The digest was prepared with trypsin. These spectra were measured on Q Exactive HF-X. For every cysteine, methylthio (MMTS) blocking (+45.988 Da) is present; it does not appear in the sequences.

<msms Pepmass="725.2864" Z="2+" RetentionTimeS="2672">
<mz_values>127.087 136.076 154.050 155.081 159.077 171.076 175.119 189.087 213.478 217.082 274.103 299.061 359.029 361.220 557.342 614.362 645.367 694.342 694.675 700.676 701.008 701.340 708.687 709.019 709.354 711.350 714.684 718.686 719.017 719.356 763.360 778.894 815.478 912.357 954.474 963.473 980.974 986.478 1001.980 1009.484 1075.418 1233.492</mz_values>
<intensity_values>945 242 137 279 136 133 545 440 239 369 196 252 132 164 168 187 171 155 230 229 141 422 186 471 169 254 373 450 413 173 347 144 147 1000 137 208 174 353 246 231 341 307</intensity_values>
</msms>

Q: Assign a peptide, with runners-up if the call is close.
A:
#1 SEGTYCCGPVSVR 0.99

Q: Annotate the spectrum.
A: 912.357: y8, 175.119: y1, 189.087: a2, 217.082: b2, 763.360: y7, 1075.418: y9, 1233.492: y11, 136.076: Y immonium, 274.103: b3, 614.362: y6, 557.342: y5, 361.220: y3

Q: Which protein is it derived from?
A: Protein-glutamine gamma-glutamyltransferase 2 (Tgm2, P21981), residues 365 to 377.

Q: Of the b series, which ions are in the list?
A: b2 and b3.